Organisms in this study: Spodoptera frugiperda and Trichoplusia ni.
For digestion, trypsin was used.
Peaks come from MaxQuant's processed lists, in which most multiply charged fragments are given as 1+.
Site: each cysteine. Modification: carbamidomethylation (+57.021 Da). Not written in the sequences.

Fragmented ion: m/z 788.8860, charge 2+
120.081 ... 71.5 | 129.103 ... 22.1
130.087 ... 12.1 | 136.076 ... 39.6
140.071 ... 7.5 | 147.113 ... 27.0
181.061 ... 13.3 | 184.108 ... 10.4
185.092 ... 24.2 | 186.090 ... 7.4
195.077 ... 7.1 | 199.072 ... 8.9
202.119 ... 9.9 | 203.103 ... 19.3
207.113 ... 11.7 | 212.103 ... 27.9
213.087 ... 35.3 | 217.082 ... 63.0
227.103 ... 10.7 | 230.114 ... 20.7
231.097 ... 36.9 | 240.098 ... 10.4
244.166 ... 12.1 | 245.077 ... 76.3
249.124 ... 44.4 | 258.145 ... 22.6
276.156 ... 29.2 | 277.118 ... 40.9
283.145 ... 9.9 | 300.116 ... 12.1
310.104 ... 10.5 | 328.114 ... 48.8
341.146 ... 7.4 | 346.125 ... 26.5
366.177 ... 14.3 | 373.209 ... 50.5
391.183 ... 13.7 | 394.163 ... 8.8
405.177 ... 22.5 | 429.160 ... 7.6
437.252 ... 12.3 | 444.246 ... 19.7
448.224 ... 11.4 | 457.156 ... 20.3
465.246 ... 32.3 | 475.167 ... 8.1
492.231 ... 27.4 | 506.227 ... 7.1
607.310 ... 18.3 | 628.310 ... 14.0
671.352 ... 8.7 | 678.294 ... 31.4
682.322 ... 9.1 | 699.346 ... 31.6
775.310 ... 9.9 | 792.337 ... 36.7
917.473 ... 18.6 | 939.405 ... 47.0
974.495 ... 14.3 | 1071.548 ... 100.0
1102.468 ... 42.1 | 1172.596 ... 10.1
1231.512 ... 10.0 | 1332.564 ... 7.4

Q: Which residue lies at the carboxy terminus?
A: K (lysine).

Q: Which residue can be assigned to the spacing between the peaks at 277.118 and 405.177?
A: With a residue mass of 128.059, glutamine (Q) matches the gap of 128.059.

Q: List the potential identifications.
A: FEQTPGPNVYAPEK - firm

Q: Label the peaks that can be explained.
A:
1071.548: y10
120.081: imm(F)
373.209: y3
249.124: a2
277.118: b2
136.076: imm(Y)
465.246: PGPNV internal
276.156: y2
147.113: y1
258.145: y2-18
405.177: b3
129.103: y1-18
444.246: y4
917.473: y8
607.310: y5
366.177: PGPN internal
974.495: y9
628.310: PGPNVY internal
130.087: y1-17
1172.596: y11
506.227: b4

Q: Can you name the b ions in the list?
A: b2, b3 and b4.

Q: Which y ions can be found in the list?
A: y1, y2, y3, y4, y5, y8, y9, y10 and y11.

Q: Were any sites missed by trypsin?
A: The peptide contains none.

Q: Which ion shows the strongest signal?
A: m/z 1071.548 is identified as y10, representing the last 10 residues (PGPNVYAPEK), charge 1+.